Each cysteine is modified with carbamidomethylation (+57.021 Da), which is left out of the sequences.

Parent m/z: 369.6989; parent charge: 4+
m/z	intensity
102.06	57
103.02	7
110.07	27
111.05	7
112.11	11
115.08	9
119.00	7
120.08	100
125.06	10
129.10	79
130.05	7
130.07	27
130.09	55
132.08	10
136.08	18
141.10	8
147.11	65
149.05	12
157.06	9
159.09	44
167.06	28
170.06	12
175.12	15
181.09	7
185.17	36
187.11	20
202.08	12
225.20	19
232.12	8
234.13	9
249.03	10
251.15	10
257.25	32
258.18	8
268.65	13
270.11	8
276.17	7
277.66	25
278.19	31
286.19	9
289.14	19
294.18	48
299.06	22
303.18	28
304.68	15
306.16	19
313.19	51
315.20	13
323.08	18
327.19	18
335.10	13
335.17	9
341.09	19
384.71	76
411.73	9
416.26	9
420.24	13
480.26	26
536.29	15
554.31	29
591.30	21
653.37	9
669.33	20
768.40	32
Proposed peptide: RKPGDVDVEWFK
Confidence: 99%
Modifications: none | Monoisotopic mass: 1474.7569 Da | Bond coverage: 6 of 11 | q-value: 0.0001 | Order not fixed by the main ion series: R1-D5, V8-E9
Annotated peaks: 147.11 is y1, 294.18 is y2, 480.26 is y3, 554.31 is b5, 277.66 is b5(2+), 653.37 is b6, 327.19 is b6(2+), 768.40 is b7, 384.71 is b7(2+), 129.10 is y1-18, 130.09 is y1-17, 276.17 is y2-18, 232.12 is y3-17(2+), 591.30 is y4-18, 536.29 is b5-18, 268.65 is b5-18(2+), 270.11 is int(PGD), 102.06 is imm(E), 120.08 is imm(F), 159.09 is imm(W)

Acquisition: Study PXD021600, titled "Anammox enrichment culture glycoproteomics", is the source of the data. Species in the dataset: Candidatus Kuenenia stuttgartensis and Candidatus Brocadia sapporoensis. Recorded for this sample: material: enrichment culture biomass. Proteins were proteolysed with trypsin. MS/MS on Q Exactive, fragmentation by HCD.